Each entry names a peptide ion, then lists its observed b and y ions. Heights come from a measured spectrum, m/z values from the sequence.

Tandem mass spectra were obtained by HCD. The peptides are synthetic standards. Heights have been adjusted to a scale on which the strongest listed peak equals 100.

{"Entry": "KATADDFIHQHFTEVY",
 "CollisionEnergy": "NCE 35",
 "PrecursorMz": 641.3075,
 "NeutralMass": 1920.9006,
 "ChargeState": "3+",
 "msms": [[182.081, 100, "y1"], [200.139, 8, "b2"], [281.150, 16, "y2"], [301.187, 3, "b3"], [372.224, 2, "b4"], [487.251, 5, "b5"], [500.248, 3, "b9(2+)"], [564.278, 5, "b10(2+)"], [602.278, 6, "b6"], [632.807, 19, "b11(2+)"], [706.341, 8, "b12(2+)"], [749.346, 5, "b7"], [756.865, 5, "b13(2+)"], [821.386, 13, "b14(2+)"], [862.430, 4, "b8"], [870.921, 1, "b15(2+)"], [999.489, 4, "b9"], [1127.548, 4, "b10"]]}

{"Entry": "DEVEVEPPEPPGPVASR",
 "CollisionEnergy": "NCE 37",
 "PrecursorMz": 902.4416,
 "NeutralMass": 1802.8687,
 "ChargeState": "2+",
 "msms": [[175.119, 5, "y1"], [245.077, 68, "b2"], [262.151, 2, "y2"], [333.188, 3, "y3"], [344.145, 37, "b3"], [390.722, 42, "y8(2+)"], [473.188, 29, "b4"], [503.769, 2, "y10(2+)"], [529.309, 4, "y5"], [552.296, 44, "y11(2+)"], [572.256, 3, "b5"], [586.331, 6, "y6"], [666.351, 2, "y13(2+)"], [683.383, 13, "y7"], [780.436, 100, "y8"], [909.479, 6, "y9"], [1006.532, 14, "y10"], [1103.584, 74, "y11"], [1232.627, 8, "y12"], [1331.695, 3, "y13"]]}

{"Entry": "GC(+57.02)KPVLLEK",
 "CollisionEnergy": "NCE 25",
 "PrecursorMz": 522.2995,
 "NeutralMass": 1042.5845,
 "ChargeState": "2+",
 "msms": [[147.113, 17, "y1"], [218.059, 27, "b2"], [276.155, 15, "y2"], [346.154, 7, "b3"], [384.725, 1, "b7(2+)"], [389.239, 8, "y3"], [413.773, 22, "y7(2+)"], [493.789, 8, "y8(2+)"], [502.324, 6, "y4"], [542.276, 3, "b5"], [601.392, 2, "y5"], [655.360, 5, "b6"], [698.445, 100, "y6"], [768.444, 8, "b7"], [826.540, 22, "y7"], [897.486, 9, "b8"]]}

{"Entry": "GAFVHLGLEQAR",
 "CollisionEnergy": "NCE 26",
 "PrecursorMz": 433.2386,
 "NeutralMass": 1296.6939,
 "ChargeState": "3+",
 "msms": [[129.066, 21, "b2"], [175.119, 7, "y1"], [246.156, 10, "y2"], [276.134, 3, "b3"], [374.215, 23, "y3"], [393.727, 1, "y7(2+)"], [462.257, 100, "y8(2+)"], [462.751, 41, "b9(2+)"], [503.257, 27, "y4"], [511.791, 30, "y9(2+)"], [585.325, 72, "y10(2+)"], [616.341, 9, "y5"], [620.844, 2, "y11(2+)"], [625.346, 3, "b6"], [673.363, 75, "y6"], [682.367, 6, "b7"], [786.447, 56, "y7"], [795.451, 3, "b8"], [923.506, 15, "y8"], [924.494, 8, "b9"]]}

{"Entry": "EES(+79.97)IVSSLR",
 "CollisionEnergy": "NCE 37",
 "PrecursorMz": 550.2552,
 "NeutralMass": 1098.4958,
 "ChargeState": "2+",
 "msms": [[175.119, 23, "y1"], [259.092, 4, "b2"], [288.203, 5, "y2"], [375.235, 14, "y3"], [426.091, 2, "b3"], [462.267, 90, "y4"], [561.336, 100, "y5"], [674.420, 13, "y6"], [841.418, 2, "y7"]]}

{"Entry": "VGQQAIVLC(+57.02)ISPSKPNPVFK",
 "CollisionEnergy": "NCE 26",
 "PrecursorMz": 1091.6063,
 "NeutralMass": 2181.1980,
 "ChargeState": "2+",
 "msms": [[285.156, 12, "b3"], [294.181, 25, "y2"], [413.214, 25, "b4"], [484.251, 62, "b5"], [490.302, 25, "y4"], [597.336, 88, "b6"], [696.404, 75, "b7"], [701.398, 62, "y6"], [809.488, 38, "b8"], [885.503, 12, "y16(2+)"], [949.532, 12, "y17(2+)"], [969.519, 25, "b9"], [1013.578, 100, "y9"], [1082.603, 50, "b10"], [1100.610, 100, "y10"], [1169.635, 25, "b11"], [1213.694, 38, "y11"], [1373.725, 88, "y12"], [1486.809, 88, "y13"], [1585.877, 75, "y14"], [1698.961, 25, "y15"]]}

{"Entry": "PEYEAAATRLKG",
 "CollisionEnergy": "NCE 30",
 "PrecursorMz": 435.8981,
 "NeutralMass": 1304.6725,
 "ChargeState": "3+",
 "msms": [[159.113, 7, "y3(2+)"], [204.134, 9, "y2"], [227.103, 67, "b2"], [323.206, 17, "y6(2+)"], [358.724, 20, "y7(2+)"], [390.166, 23, "b3"], [394.243, 22, "y8(2+)"], [458.764, 15, "y9(2+)"], [473.319, 14, "y4"], [495.238, 13, "b9(2+)"], [519.209, 41, "b4"], [540.296, 44, "y10(2+)"], [574.367, 63, "y5"], [590.246, 39, "b5"], [604.817, 44, "y11(2+)"], [645.404, 100, "y6"], [661.283, 9, "b6"], [716.441, 55, "y7"], [787.478, 91, "y8"], [916.521, 32, "y9"]]}